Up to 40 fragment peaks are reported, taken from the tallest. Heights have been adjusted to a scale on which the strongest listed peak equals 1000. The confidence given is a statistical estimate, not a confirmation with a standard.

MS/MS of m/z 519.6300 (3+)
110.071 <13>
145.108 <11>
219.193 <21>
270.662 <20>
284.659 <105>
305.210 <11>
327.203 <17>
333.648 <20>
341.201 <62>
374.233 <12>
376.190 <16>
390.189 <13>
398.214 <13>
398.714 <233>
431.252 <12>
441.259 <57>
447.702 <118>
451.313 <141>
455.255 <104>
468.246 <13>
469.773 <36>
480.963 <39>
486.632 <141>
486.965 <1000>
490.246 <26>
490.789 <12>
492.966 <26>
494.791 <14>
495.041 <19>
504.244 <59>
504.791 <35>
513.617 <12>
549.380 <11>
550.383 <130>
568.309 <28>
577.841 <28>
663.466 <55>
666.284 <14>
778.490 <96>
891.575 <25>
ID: (+304.21)-S(+79.97)GHLDIVK(+304.21) (probable)
Chemical formula: C52[13C]14H114N17[15N]2O21P; Error: +6.2 ppm; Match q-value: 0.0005; Protein match: Uncharacterized protein (PTTT1_LOCUS36198, A0A8J9X691); Organism: Phaeodactylum tricornutum
Fragment assignments: {"imm. H": 110.071, "b3-H3PO4++": 284.659, "intact tag": 305.210, "b3++": 333.648, "b4-H3PO4++": 341.201, "b4++": 390.189, "b5-H3PO4++": 398.714, "b2-H3PO4": 431.252, "b5++": 447.702, "y1": 451.313, "b6-H3PO4++": 455.255, "prec-H3PO4+++": 486.965, "b6++": 504.244, "b7-H3PO4++": 504.791, "prec-H2O+++": 513.617, "y2": 550.383, "b3-H3PO4": 568.309, "y3": 663.466, "b3": 666.284, "y4": 778.490, "y5": 891.575}

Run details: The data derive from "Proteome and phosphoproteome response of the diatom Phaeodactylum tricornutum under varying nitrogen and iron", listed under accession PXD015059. The sample derives from Phaeodactylum tricornutum. Experimental condition: material: cells. Digestion: trypsin. The peptides were measured on LTQ Orbitrap Velos.